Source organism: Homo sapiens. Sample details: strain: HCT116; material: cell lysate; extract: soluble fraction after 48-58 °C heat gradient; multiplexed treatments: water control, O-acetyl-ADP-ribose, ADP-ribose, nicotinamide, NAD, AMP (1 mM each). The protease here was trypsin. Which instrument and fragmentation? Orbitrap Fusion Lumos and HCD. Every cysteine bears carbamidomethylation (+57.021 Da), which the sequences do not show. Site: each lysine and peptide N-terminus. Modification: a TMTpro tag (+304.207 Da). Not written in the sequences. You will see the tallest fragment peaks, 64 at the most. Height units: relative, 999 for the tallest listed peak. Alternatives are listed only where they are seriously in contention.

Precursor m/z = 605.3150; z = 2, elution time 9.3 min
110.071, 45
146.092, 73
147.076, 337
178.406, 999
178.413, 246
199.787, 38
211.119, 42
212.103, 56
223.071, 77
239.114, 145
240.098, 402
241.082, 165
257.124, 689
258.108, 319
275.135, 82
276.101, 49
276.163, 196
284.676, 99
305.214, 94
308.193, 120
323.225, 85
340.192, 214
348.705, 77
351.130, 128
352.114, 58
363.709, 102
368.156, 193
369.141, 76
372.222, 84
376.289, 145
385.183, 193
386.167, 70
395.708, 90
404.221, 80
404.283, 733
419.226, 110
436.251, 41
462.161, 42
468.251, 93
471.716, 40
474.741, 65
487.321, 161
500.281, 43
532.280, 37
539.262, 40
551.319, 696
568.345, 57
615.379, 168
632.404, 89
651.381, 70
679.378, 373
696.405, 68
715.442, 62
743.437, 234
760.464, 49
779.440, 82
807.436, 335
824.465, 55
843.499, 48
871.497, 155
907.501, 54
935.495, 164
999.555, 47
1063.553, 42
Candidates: {"VM[Oxidation]QQQQQ": "99%"}
Theoretical neutral mass: 1208.6144 Da | Protein match: Splicing factor 3A subunit 1 (SF3A1, Q15459) | Residues: 116-122 | Protein's organism: Homo sapiens | Observed mass: 1208.615 Da
Peak annotations: y1 +Q = 147.076 | y2 +Q = 275.135 | b1 +V = 404.283 | b2 +M[Oxidation] = 551.319 | b3 +Q = 679.378 | b4 +Q = 807.436 | b5 +Q = 935.495 | b6 +Q = 1063.553 | y2-H2O = 257.124 | y2-NH3 = 258.108 | y3-H2O = 385.183 | y3-NH3 = 386.167 | b2-CH4SO = 487.321 | b3-CH4SO = 615.379 | b4-CH4SO = 743.437 | b5-CH4SO = 871.497 | b6-CH4SO = 999.555 | a1 = 376.289 | a3 = 651.381 | a4 = 779.440 | a5 = 907.501 | whole tag = 305.214